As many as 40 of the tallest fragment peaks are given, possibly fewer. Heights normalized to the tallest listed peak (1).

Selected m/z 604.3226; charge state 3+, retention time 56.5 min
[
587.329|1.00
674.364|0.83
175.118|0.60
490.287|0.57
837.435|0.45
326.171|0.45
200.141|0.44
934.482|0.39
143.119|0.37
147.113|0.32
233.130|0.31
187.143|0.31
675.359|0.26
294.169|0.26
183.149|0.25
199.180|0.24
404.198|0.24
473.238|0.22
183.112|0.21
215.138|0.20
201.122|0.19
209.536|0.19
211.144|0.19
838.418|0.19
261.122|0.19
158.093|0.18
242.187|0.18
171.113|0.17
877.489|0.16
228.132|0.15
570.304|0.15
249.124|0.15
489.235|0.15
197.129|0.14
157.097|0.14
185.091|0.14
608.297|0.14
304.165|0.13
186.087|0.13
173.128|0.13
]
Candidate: LKFPIDYPYSPPAFR - firm
Molecular formula: C90H127N19O21 | Error: +0.3 ppm | Bonds covered: 7 of 14 | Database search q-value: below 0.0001 | Protein match: Ubiquitin-conjugating enzyme E2 R1 (CDC34, P49427)
Matched peaks:
157.097: int SP-28
158.093: y1-17
175.118: y1
183.149: int PI-28
185.091: int SP
211.144: int PI
233.130: int YP-28
242.187: b2
261.122: int YP
294.169: y5^2
326.171: int PID
473.238: int FPID
489.235: int PIDY
490.287: y4
570.304: y5-17
587.329: y5
674.364: y6
837.435: y7
877.489: b7
934.482: y8

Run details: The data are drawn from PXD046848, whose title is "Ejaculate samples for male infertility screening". The sample analysed here came from Homo sapiens. Sample details: material: spermatozoa; clinical group: healthy normozoospermic fertile. Protease for the digest: trypsin. Spectrometer: Q Exactive HF.